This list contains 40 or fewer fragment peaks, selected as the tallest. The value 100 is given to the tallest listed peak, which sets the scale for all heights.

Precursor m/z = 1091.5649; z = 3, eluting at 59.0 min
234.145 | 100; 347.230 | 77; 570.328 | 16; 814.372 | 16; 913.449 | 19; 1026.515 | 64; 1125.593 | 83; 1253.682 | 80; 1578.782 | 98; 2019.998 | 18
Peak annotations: y2 234.145 | y3 347.230 | b7 814.372 | b8 913.449 | b9 1026.515 | b10 1125.593 | b11 1253.682 | y14 1578.782 | y19 2019.998
Best hit: EDVERGQVIVKPGSVTPHTDFEGTAYILSK (0.90)
Mods: none
Chemical formula: C145H230N38O48
Precursor mass error: +0.1 ppm
Matched intensity: 97%
Bond coverage: 8 of 29
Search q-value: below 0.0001

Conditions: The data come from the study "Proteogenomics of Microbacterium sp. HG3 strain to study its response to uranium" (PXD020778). The sample was obtained from Microbacterium sp. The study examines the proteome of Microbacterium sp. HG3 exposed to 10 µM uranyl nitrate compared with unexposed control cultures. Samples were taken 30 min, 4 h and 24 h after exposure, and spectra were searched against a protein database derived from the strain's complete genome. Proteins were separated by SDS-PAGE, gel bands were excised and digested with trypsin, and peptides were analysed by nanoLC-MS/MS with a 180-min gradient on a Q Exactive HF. Cleaved with trypsin. Spectra from Q Exactive HF.